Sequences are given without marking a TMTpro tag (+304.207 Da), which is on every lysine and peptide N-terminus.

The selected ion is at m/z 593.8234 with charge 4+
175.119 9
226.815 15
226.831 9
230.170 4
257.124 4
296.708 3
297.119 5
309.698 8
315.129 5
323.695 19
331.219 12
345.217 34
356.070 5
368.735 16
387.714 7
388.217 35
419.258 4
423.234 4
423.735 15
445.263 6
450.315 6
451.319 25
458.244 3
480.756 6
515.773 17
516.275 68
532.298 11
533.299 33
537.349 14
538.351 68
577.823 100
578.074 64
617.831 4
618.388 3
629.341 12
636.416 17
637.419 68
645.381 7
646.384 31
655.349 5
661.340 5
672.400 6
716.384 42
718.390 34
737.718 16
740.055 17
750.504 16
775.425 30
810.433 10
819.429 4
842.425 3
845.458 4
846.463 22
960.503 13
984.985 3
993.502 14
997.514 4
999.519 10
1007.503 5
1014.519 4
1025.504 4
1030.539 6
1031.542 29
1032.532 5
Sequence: RLDM[Oxidation]LNEELSDKER (confidence 90%)
Explained intensity: 25% | Bonds covered: 5 of 13 | Precursor neutral mass: 2371.264 Da | Order not shown by the fragments: R1-D3, M4-N6, L9-D11, K12-E13
Fragment matches:
175.119	y1
345.217	b3^2+
368.735	y3^2+
532.298	b6^2+
577.823	precursor-CH4SO^4+
578.074	precursor-CH4SO^4+ iso1
655.349	y8^2+
661.340	b8^2+
672.400	b3-NH3
810.433	y11-CH4SO^2+
819.429	b4-NH3
842.425	y11^2+
Likely also present: NNIEANAIVSK, charge 3, m/z 594.35; its peaks: y1 451.319, b2 533.299, y2 538.351, y3 637.419, b3 646.384, y4 750.504, b4 775.425, b5 846.463, b6 960.503, b7 1031.542

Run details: Protease used: trypsin. Instrument | Orbitrap Fusion Lumos.